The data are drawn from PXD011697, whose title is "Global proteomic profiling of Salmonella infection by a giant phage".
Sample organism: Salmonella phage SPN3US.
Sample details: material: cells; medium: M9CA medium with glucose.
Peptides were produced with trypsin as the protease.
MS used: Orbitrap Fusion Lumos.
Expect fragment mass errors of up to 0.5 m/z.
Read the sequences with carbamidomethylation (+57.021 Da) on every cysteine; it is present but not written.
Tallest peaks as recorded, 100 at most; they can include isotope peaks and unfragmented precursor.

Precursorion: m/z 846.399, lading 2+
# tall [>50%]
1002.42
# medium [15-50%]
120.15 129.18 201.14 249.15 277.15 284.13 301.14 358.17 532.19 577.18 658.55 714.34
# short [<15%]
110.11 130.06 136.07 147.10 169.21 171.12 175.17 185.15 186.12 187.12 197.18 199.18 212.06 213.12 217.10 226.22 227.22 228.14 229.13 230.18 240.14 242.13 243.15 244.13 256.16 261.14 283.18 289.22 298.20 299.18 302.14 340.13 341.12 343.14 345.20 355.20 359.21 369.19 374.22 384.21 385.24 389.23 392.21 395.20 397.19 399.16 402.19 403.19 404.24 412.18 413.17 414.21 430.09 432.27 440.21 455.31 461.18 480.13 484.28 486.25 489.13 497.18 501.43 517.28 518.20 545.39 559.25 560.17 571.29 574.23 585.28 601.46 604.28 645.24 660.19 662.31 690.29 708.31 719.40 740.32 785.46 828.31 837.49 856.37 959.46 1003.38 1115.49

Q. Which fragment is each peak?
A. 147.10 is y_1 +K, 289.22 is y_3 +AA, 404.24 is y_4 +D, 517.28 is y_5 +I, 604.28 is y_6 +S, 719.40 is y_7 +D, 1002.42 is y_9 +PW, 1115.49 is y_10 +L, 708.31 is y_13 2+ +DNA, 277.15 is b_2 +FE, 392.21 is b_3 +D, 577.18 is b_5 +NA, 690.29 is b_6 +L, 201.14 is y_2-NH3, 374.22 is b_3-H2O, 489.13 is b_4-NH3, 559.25 is b_5-H2O, 560.17 is b_5-NH3, 249.15 is a_2, 662.31 is a_6, 837.49 is precursor-H2O 2+, 1003.38 is y_9 isotope

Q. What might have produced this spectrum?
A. FEDNALPWDSIDAAK (prob. 0.99)

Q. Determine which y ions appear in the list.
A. y1, y3, y4, y5, y6, y7, y9, y10 and y13.

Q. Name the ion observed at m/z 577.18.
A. The ion b_5 gives the peak at m/z 577.18; it corresponds to the first 5 residues (FEDNA), charge 1+.

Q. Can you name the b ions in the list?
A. b2, b3, b5 and b6.

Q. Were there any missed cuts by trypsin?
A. No missed sites.